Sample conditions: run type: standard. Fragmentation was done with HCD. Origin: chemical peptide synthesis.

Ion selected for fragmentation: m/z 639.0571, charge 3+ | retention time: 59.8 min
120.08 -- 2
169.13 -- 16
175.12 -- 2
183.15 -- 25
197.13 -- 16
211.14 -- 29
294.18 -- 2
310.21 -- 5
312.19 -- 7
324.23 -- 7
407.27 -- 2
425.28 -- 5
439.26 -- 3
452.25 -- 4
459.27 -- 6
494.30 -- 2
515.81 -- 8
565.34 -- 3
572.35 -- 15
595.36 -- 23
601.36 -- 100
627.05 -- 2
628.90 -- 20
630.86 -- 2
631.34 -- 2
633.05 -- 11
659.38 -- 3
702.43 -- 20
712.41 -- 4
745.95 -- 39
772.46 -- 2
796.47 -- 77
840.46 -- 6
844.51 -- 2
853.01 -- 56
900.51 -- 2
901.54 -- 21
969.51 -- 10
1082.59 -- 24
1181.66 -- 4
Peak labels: immonium F at 120.08, y1 at 175.12, a2 at 183.15, b2 at 211.14, internal PLT-H2O at 294.18, internal PLT at 312.19, b3 at 324.23, b4-H2O at 407.27, b4 at 425.28, y7(2+) at 459.27, b5-H2O at 494.30, y8(2+) at 515.81, y9(2+) at 572.35, y15(3+) at 601.36, y10(2+) at 628.90, prec-H2O(3+) at 633.05, b6 at 659.38, y11(2+) at 702.43, y12(2+) at 745.95, b7 at 772.46, y13(2+) at 796.47, y14-NH3(2+) at 844.51, y14(2+) at 853.01, y7-NH3 at 900.51, y15(2+) at 901.54
Ranked matches:
#1 LPLTSFLILPFQRITR	0.99
Modifications: none | Molecular formula: C92H151N23O21 | Monoisotopic mass: 1914.1455 Da | Error: +2.1 ppm | Backbone bonds with an ion: 10 of 15 | Order taken from the database: P10-T15